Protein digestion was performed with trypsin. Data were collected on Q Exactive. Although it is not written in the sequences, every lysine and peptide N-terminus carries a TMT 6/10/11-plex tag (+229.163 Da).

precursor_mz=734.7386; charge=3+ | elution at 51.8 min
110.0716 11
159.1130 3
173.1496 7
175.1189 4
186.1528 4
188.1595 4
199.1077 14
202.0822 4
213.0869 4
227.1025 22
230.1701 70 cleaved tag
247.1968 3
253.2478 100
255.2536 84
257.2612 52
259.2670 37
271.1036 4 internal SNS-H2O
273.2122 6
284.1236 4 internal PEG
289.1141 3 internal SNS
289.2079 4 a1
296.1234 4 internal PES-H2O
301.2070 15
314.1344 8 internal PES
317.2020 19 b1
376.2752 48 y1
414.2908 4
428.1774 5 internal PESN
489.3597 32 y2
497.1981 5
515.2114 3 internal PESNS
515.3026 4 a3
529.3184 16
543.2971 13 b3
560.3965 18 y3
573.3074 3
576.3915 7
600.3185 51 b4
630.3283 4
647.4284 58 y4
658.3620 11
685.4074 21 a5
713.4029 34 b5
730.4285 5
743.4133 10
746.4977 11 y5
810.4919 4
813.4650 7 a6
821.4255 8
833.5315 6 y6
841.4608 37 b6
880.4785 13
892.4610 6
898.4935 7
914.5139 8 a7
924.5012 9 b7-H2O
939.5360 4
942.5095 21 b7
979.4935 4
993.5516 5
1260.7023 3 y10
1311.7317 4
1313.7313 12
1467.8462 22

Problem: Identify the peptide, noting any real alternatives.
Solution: SPEGLQTPESNSVSALK
Est. probability: 0.99
Likely also present: AIDEYASLK (2+), giving b2 414.2908, b3 529.3184, y3 576.3915, b4 658.3620, y5 810.4919, b5 821.4255, b6 892.4610, y6 939.5360, b7 979.4935